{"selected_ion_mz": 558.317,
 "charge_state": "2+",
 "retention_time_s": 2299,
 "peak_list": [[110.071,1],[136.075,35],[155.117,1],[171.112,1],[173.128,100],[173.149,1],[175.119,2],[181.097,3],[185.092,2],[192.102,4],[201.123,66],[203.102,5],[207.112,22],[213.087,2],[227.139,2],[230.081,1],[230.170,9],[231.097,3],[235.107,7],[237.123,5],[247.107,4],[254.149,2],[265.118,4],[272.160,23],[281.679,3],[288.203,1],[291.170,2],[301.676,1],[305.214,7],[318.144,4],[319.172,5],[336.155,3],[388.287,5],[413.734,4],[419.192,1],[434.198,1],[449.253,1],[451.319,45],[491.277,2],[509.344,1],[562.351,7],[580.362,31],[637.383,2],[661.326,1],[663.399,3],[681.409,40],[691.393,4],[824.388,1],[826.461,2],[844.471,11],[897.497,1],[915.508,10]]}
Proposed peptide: TVAYTEK[TMTpro]
P(correct): 0.98
Other contenders: n/a
Modified residues: a TMTpro tag on K7
Monoisotopic mass: 1114.6195 Da
Intensity explained: 89%
Cleavages seen: 5 of 6
From protein: Protein disulfide-isomerase A3 (Pdia3, P27773)
Position in protein: 219-225
Taxon: Mus musculus
Order taken from the database: T1-V2
What each peak is: 136.075 (immonium Y), 171.112 (int(VA)), 173.128 (a2), 201.123 (b2), 203.102 (int(TE-CO)), 207.112 (int(AY-CO)), 213.087 (int(TE-H2O)), 231.097 (int(TE)), 235.107 (int(AY)), 237.123 (int(YT-CO)), 247.107 (int(YT-H2O)), 254.149 (b3-H2O), 265.118 (int(YT)), 272.160 (b3), 305.214 (whole tag), 318.144 (int(AYT-H2O)), 336.155 (int(AYT)), 413.734 (y4-H2O 2+), 449.253 (y5-H2O 2+), 451.319 (y1), 562.351 (y2-H2O), 580.362 (y2), 663.399 (y3-H2O), 681.409 (y3), 826.461 (y4-H2O), 844.471 (y4), 897.497 (y5-H2O), 915.508 (y5)

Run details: Organism(s): Mus musculus. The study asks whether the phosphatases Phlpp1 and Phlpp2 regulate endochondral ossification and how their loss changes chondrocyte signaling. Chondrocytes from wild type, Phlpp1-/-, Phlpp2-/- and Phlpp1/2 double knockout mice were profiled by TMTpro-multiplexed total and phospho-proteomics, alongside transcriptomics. Sample conditions: material: chondrocytes; extract: total protein (unenriched); fraction: 03. Proteins were proteolysed with trypsin. The instrument used was Orbitrap Fusion Lumos.